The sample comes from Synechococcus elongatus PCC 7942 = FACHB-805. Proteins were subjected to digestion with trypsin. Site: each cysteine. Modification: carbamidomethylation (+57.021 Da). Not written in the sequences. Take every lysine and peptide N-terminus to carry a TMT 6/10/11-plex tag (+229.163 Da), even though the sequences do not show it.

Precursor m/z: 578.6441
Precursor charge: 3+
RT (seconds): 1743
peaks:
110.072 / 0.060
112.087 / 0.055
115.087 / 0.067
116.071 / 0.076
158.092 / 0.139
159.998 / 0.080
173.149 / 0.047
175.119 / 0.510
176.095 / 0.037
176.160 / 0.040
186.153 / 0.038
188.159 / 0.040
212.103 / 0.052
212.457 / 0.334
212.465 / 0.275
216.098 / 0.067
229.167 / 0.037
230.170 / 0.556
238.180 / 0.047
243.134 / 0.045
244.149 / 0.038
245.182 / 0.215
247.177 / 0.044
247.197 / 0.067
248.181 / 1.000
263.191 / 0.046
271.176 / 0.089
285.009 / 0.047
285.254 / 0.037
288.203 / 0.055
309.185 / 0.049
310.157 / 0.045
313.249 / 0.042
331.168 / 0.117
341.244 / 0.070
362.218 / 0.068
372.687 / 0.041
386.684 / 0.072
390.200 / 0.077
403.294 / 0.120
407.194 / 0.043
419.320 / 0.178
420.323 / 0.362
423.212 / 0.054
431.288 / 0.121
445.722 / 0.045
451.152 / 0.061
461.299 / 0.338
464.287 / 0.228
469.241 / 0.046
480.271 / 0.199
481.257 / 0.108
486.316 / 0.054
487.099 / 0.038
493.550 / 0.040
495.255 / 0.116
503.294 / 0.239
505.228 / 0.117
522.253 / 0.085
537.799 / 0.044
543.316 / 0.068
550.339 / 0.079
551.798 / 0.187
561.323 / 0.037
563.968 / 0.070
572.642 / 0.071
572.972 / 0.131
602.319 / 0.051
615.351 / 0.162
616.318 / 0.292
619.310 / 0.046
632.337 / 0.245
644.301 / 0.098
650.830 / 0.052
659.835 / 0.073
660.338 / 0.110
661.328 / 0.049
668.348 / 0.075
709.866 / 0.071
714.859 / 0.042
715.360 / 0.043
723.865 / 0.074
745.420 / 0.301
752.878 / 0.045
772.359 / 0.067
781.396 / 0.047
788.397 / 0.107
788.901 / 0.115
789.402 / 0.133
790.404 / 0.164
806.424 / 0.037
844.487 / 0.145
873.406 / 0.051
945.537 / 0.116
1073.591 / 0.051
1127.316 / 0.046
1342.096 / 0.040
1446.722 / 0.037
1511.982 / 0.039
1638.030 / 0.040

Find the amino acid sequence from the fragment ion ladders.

With a charge of 3+, the precursor at m/z 578.6441 amounts to 1732.910 Da as a neutral molecule.

Start at 19.018 (water plus a proton) and follow the y series from the C-terminus:
y1 175.119: +156.101 = R
y2 288.203: +113.084 = L/I
y4 503.294: +215.091 = a gap that fits N + T, or Q + S (order open)
y5 632.337: +129.043 = E
y6 745.420: +113.083 = L/I
y7 844.487: +99.067 = V
y8 945.537: +101.050 = T
y9 1073.591: +128.054 = Q
From the last y ion up to MH+: 660.33 = residues left unassigned

b-ion series, N-terminus onward, starting at 1.007 (a proton):
b1 390.200: +389.193 = C(+57.02) with the terminal +229.16
b2 505.228: +115.028 = D
b3 661.328: +156.100 = R
b(n) 1446.722: +785.394 = residues left unassigned
Difference between MH+ less water and the last b ion: 269.19 = a gap that fits L/I + R (order open)

Partial sequence: CDRQTVLE[215.091]LR. Mass does not tell L from I, so L stands for either.

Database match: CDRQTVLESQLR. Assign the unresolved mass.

215.091 = SQ (calculated 215.091)
Its calculated mass is 1732.909 Da, and the precursor gives 1732.910.

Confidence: 99%
Identified fragments: y1 175.119; y2 288.203; y4 503.294; y5 632.337; y6 745.420; y7 844.487; y8 945.537; y9 1073.591; y10^2 615.351; b1 390.200; b2 505.228; b3 661.328; b3^2 331.168; b5^2 445.722; b6^2 495.255; b7^2 551.798; b8^2 616.318; b9^2 659.835; b10 1446.722; b10^2 723.865; y1-17 158.092; y2-17 271.176; b3-17 644.301; b4-17 772.359; b4-17^2 386.684; b5-17 873.406; b9-18^2 650.830; b10-18^2 714.859; parent-18^3 572.642; parent-17^3 572.972; R-17 immonium 112.087; intact tag 230.170; b9^2 isotope 660.338; b10-18^2 isotope 715.360